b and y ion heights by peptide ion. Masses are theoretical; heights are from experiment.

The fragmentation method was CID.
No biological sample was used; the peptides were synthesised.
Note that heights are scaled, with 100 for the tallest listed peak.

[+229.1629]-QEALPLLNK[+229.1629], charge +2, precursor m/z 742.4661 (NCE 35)
358.229; 10% "b1" | 376.276; 8% "y1" | 487.271; 22% "b2" | 490.319; 13% "y2" | 558.308; 43% "b3"
603.403; 10% "y3" | 671.393; 66% "b4" | 716.487; 4% "y4" | 768.445; 2% "b5" | 813.540; 100% "y5"
881.529; 8% "b6" | 926.624; 19% "y6" | 994.613; 9% "b7" | 997.661; 22% "y7" | 1108.656; 7% "b8"
1126.703; 13% "y8"

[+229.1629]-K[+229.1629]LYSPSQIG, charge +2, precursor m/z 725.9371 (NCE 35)
475.807; 5% "b4^2+" | 501.267; 4% "y5" | 567.850; 9% "b6^2+" | 587.428; 4% "b1" | 588.299; 3% "y6"
631.879; 100% "b7^2+" | 688.421; 63% "b8^2+" | 700.512; 3% "b2" | 863.576; 8% "b3" | 864.446; 3% "y8"
950.608; 14% "b4" | 1134.692; 3% "b6" | 1262.751; 2% "b7"

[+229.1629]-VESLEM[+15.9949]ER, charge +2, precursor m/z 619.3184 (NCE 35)
451.197; 25% "y3" | 458.281; 50% "b2" | 658.397; 25% "b4" | 780.356; 25% "y6" | 787.440; 100% "b5"
909.398; 25% "y7" | 1063.518; 25% "b7"

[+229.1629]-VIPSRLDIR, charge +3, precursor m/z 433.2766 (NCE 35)
175.119; 2% "y1" | 288.203; 37% "y2" | 391.758; 1% "b5^2+" | 442.323; 2% "b2" | 505.813; 100% "b7^2+"
562.355; 2% "b8^2+"

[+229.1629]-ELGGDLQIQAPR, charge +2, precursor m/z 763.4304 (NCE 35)
272.172; 4% "y2" | 343.209; 5% "y3" | 359.213; 28% "b1" | 471.267; 8% "y4" | 472.297; 19% "b2"
529.318; 8% "b3" | 584.352; 9% "y5" | 586.340; 5% "b4" | 701.367; 98% "b5" | 712.410; 7% "y6"
814.451; 8% "b6" | 825.494; 100% "y7" | 940.521; 5% "y8" | 942.509; 22% "b7" | 997.543; 10% "y9"
1054.564; 35% "y10" | 1055.593; 26% "b8" | 1167.648; 33% "y11" | 1183.652; 17% "b9" | 1254.689; 18% "b10"
1351.742; 2% "b11"

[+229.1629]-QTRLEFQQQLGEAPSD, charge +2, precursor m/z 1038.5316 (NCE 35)
318.130; 5% "y3" | 389.167; 2% "y4" | 575.231; 2% "y6" | 615.378; 2% "b3" | 630.849; 3% "b8^2+"
688.315; 2% "y7" | 694.878; 15% "b9^2+" | 728.462; 4% "b4" | 751.420; 18% "b10^2+" | 779.931; 6% "b11^2+"
816.373; 2% "y8" | 844.452; 81% "b12^2+" | 857.504; 10% "b5" | 879.970; 100% "b13^2+" | 928.497; 3% "b14^2+"
944.432; 2% "y9" | 972.013; 8% "b15^2+" | 1004.573; 7% "b6" | 1072.491; 2% "y10" | 1132.631; 9% "b7"
1260.690; 8% "b8" | 1388.748; 9% "b9" | 1501.832; 10% "b10" | 1558.854; 4% "b11" | 1617.787; 1% "y14"
1687.896; 11% "b12" | 1718.834; 1% "y15" | 1758.934; 18% "b13"

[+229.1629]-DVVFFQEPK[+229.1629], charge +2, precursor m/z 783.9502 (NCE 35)
345.197; 28% "b1" | 376.276; 10% "y1" | 444.266; 31% "b2" | 473.328; 100% "y2" | 543.334; 42% "b3"
602.371; 11% "y3" | 690.402; 40% "b4" | 730.430; 14% "y4" | 837.471; 27% "b5" | 877.498; 33% "y5"
965.529; 31% "b6" | 1024.567; 52% "y6" | 1094.572; 74% "b7" | 1123.635; 24% "y7" | 1191.625; 1% "b8"
1222.703; 12% "y8"

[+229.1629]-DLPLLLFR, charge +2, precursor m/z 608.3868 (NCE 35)
175.119; 8% "y1" | 274.681; 2% "y4^2+" | 322.187; 8% "y2" | 345.197; 97% "b1" | 435.271; 8% "y3"
436.292; 3% "y7^2+" | 458.281; 55% "b2" | 548.355; 7% "y4" | 555.334; 4% "b3" | 661.440; 3% "y5"
668.418; 60% "b4" | 758.492; 83% "y6" | 781.502; 100% "b5" | 871.576; 82% "y7" | 894.586; 80% "b6"
1041.655; 26% "b7"

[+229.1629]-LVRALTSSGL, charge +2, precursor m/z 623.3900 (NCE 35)
189.123; 5% "y2" | 276.155; 6% "y3" | 343.254; 23% "b1" | 363.187; 7% "y4" | 391.776; 12% "b5^2+"
402.732; 1% "y8^2+" | 442.323; 26% "b2" | 452.267; 2% "y9^2+" | 464.235; 24% "y5" | 485.816; 29% "b7^2+"
529.332; 50% "b8^2+" | 557.843; 100% "b9^2+" | 577.319; 9% "y6" | 598.424; 16% "b3" | 648.356; 3% "y7"
669.461; 7% "b4" | 782.545; 18% "b5" | 804.457; 20% "y8" | 883.593; 13% "b6" | 903.526; 53% "y9"
970.625; 9% "b7" | 1057.657; 8% "b8" | 1114.678; 7% "b9"

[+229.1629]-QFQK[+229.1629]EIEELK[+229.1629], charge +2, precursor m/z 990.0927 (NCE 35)
358.229; 36% "b1" | 376.276; 54% "y1" | 430.768; 3% "y5^2+" | 489.360; 3% "y2" | 505.297; 34% "b2"
560.332; 4% "b5^2+" | 616.874; 2% "b6^2+" | 618.402; 9% "y3" | 633.356; 40% "b3" | 673.918; 9% "y7^2+"
681.395; 2% "b7^2+" | 737.948; 14% "y8^2+" | 745.916; 5% "b8^2+" | 747.445; 2% "y4" | 802.458; 100% "b9^2+"
811.482; 69% "y9^2+" | 860.529; 5% "y5" | 1346.830; 40% "y7" | 1361.783; 2% "b7" | 1474.888; 23% "y8"
1603.910; 40% "b9" | 1621.957; 63% "y9"